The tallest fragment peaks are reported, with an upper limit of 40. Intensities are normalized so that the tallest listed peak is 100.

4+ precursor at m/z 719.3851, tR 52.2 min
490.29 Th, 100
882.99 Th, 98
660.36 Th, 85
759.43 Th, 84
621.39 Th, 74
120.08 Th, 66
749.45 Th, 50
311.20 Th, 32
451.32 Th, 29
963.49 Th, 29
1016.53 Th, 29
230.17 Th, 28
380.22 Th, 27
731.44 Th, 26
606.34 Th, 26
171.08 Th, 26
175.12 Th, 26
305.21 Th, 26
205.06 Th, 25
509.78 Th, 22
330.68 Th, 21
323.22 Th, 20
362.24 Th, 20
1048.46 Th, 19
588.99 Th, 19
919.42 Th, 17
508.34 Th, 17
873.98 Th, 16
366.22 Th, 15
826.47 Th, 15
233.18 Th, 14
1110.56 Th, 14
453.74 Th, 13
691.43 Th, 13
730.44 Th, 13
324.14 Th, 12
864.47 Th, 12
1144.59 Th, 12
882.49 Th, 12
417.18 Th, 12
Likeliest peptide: (tmtpro)-GQP(ox)GVM(ox)GFP(ox)GP(ox)K(tmtpro)GANGEP(ox)GK(tmtpro)
Assignment confidence: 0.75
Matched peaks:
mz,ion
120.08,imm(F)
171.08,internal P(ox)G
205.06,internal M(ox)G
305.21,cleaved tag
311.20,y3(2+)
362.24,b1
417.18,internal P(ox)GVM(ox)
451.32,y1
490.29,b2
508.34,y2
588.99,y12(3+)
621.39,y3
660.36,b4
731.44,a5
759.43,b5
826.47,y11(2+)
873.98,y12-H2O(2+)
882.99,y12(2+)
963.49,b7
1110.56,b8

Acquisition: The sample was sourced from Homo sapiens. Protein cleavage by trypsin. How were the spectra acquired? On Orbitrap Exploris 480, using HCD.